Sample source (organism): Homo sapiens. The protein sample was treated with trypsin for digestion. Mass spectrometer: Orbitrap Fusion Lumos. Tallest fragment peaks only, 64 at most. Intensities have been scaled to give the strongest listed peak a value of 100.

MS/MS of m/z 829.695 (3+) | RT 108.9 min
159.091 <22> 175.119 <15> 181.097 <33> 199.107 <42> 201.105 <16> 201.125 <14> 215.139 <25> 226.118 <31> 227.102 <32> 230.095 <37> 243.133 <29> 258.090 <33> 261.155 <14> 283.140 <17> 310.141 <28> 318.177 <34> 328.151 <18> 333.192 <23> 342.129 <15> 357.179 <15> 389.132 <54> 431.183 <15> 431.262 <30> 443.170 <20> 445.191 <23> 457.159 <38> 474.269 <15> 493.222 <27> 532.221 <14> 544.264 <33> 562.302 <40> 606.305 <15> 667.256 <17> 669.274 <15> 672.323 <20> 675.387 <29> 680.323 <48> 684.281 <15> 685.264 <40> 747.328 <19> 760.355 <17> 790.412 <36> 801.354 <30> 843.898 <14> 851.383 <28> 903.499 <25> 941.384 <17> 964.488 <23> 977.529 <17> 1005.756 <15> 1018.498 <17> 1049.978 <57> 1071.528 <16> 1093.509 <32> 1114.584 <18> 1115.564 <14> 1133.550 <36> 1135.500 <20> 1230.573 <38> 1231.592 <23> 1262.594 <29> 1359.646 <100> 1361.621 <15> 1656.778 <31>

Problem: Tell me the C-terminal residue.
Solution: The residue is lysine (K).

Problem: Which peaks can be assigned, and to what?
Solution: 1049.978 is y17(2+) | 389.132 is b3 | 1230.573 is y9 | 1093.509 is y8 | 1656.778 is y13 | 851.383 is y6 | 493.222 is y3 | 964.488 is y7 | 333.192 is y2 | 159.091 is Imm-W | 443.170 is internal C(+57.02)PQG | 672.323 is y10(2+) | 941.384 is b16(2+) | 283.140 is internal PQG | 201.105 is a2 | 606.305 is y4

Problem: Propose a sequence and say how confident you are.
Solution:
1) MPC(+57.02)PQGC(+57.02)PESLHELMNLC(+57.02)WK 99%